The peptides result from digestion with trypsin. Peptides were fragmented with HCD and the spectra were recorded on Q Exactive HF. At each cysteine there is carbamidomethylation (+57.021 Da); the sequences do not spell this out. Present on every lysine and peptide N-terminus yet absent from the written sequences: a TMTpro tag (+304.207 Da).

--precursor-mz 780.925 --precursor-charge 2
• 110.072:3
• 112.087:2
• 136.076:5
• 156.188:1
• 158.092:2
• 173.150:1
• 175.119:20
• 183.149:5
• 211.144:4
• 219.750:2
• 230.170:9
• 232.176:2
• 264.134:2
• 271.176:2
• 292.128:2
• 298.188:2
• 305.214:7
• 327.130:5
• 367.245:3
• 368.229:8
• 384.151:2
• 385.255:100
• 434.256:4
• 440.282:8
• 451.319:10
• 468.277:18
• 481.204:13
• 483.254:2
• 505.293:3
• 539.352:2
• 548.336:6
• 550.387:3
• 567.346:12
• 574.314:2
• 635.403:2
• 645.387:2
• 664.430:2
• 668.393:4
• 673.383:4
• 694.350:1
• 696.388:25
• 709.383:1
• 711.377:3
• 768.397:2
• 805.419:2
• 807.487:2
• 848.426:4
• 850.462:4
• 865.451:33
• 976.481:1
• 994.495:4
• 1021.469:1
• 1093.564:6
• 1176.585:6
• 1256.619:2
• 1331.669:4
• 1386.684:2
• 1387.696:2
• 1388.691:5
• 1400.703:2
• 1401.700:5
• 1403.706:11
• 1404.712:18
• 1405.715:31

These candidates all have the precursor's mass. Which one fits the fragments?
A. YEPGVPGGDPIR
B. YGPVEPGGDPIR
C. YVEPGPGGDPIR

Option C.

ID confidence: high
Matched peaks: 175.12 (y1); 385.26 (y3); 711.38 (y7); 768.40 (y8); 865.45 (y9); 994.50 (y10); 1093.56 (y11); 468.28 (b1); 567.35 (b2); 696.39 (b3); 850.46 (b5); 1176.59 (b9); 158.09 (y1-NH3); 271.18 (y2-NH3); 367.25 (y3-H2O); 368.23 (y3-NH3); 483.25 (y4-NH3); 694.35 (y7-NH3); 848.43 (y9-NH3); 976.48 (y10-H2O); 440.28 (a1); 539.35 (a2); 668.39 (a3); 183.15 (internal-PI-CO); 211.14 (internal-PI); 327.13 (internal-PGGD); 481.20 (internal-PGPGGD); 112.09 (R-NH3 immonium); 136.08 (Y immonium); 305.21 (tag ion)